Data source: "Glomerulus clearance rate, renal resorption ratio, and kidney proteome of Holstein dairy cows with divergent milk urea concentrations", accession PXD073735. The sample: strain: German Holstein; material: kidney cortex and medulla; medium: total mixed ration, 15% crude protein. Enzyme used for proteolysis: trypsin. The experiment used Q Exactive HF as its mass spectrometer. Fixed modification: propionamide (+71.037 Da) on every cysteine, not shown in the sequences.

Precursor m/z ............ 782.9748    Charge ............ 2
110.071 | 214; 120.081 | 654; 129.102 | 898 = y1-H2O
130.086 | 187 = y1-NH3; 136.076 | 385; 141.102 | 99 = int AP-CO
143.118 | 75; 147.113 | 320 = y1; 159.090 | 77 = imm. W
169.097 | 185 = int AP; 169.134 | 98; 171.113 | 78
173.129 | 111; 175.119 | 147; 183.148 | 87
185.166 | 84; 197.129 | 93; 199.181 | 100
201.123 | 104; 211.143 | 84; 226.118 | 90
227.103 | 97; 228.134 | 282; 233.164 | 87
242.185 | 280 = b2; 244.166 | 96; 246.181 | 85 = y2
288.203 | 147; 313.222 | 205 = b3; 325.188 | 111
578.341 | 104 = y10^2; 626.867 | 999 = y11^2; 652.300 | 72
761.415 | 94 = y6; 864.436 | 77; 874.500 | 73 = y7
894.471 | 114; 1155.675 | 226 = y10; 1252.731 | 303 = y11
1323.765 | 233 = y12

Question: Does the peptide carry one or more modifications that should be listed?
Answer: None to report.

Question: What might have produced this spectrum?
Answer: LKAPPALLTWDIVK (prob. 0.99)

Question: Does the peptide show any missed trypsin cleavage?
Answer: 1 altogether: after K2.

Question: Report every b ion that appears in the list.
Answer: b2 and b3.

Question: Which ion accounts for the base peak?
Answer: The ion y11^2 accounts for m/z 626.867: the last 11 residues (PPALLTWDIVK), charge 2+.